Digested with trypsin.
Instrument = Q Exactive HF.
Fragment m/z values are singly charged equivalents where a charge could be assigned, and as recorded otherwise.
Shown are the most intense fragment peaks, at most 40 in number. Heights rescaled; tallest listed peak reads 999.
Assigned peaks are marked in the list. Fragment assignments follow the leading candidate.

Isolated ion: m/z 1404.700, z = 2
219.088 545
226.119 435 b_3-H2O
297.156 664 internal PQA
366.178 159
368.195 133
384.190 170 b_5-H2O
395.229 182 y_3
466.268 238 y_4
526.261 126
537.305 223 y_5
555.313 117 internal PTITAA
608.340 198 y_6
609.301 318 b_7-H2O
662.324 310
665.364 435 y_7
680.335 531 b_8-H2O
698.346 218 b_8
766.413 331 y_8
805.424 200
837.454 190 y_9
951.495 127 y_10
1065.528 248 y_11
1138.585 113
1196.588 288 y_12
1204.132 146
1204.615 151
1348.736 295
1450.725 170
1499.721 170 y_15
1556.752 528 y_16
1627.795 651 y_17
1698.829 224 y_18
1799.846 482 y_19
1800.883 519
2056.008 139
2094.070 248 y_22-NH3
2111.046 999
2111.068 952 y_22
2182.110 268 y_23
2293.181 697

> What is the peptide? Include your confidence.
ATAGTPQAPTITAAGGFVMNNATGAAAFTK (confidence 99%)

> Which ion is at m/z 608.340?
The ion observed at m/z 608.340 is y_6. It represents the last 6 residues (AAAFTK), charge 1+.

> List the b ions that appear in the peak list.
b8.

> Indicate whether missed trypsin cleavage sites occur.
No, none.

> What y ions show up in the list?
y3, y4, y5, y6, y7, y8, y9, y10, y11, y12, y15, y16, y17, y18, y19, y22 and y23.